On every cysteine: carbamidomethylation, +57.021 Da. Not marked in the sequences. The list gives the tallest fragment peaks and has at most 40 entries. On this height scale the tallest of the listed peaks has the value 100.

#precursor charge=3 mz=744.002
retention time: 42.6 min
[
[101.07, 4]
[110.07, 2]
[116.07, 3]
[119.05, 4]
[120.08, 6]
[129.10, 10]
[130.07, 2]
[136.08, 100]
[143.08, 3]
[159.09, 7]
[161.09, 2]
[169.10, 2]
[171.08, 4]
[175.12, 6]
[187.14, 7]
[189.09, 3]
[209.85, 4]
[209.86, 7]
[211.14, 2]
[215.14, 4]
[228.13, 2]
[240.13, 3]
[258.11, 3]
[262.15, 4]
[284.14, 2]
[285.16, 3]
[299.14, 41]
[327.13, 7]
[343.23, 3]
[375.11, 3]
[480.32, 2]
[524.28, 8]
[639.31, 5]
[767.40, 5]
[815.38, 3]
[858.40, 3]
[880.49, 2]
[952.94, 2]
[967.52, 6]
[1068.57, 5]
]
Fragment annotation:
* 175.12 = y1+
* 262.15 = y2+
* 524.28 = y4+
* 639.31 = y5+
* 767.40 = y6+
* 880.49 = y7+
* 967.52 = y8+
* 1068.57 = y9+
* 858.40 = y15++
* 327.13 = b2+
* 299.14 = a2+
* 161.09 = internal ST-CO
* 171.08 = internal ST-H2O
* 189.09 = internal ST
* 375.11 = internal SGDD
* 136.08 = immonium Y
* 159.09 = immonium W
Peptide: YYSTSSGDDWTSLKDYVSR
Match confidence: 0.99
Elemental formula: C98H140N24O36
Monoisotopic mass: 2228.9862 Da
Explained intensity: 72%
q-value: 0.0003
Residues whose order the peaks leave open: S3-T4, S5-W10, Y16-V17

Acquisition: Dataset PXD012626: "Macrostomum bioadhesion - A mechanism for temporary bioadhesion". In terms of species, the sample is from Macrostomum lignano. Proteins were proteolysed with trypsin. Mass spectrometer: Q Exactive. Fragmentation method: HCD.